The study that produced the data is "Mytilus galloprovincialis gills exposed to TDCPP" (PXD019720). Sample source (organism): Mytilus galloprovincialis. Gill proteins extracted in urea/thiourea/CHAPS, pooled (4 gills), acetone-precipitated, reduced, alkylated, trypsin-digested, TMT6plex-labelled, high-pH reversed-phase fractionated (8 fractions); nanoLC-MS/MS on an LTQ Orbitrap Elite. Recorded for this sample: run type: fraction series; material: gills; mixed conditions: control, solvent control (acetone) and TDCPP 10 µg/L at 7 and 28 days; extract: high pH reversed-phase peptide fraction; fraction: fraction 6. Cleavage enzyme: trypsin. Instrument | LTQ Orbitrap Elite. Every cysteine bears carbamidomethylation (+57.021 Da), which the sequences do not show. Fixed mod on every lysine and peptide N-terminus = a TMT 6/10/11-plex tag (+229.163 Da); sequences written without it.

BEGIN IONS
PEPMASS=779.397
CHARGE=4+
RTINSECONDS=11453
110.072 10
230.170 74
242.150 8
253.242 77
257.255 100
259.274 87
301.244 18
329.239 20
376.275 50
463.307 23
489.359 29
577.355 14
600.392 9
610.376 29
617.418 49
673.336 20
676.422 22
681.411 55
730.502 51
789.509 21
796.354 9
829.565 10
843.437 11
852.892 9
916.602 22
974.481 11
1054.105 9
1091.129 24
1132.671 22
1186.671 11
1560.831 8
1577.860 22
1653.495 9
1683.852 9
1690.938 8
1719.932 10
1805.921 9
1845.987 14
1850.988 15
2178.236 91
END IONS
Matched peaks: y1+ (376.275), y2+ (463.307), y3+ (610.376), y4+ (681.411), b4+ (673.336), b6+ (843.437), b7+ (974.481), H immonium (110.072), tag ion (230.170)
Peptide: ADQEIGMYSHDNIICGITSVAFSK
Certainty: good, 90%
Not ruled out: n/a
Modifications: only the fixed ones
Intensity explained: 26%
Bond coverage: 7 of 23
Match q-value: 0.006
Protein match: Guanine nucleotide-binding protein G(I)/G(S)/G(T) subunit beta-1 (MGAL_10B085388, A0A8B6ERM7)
Protein's organism: Mytilus galloprovincialis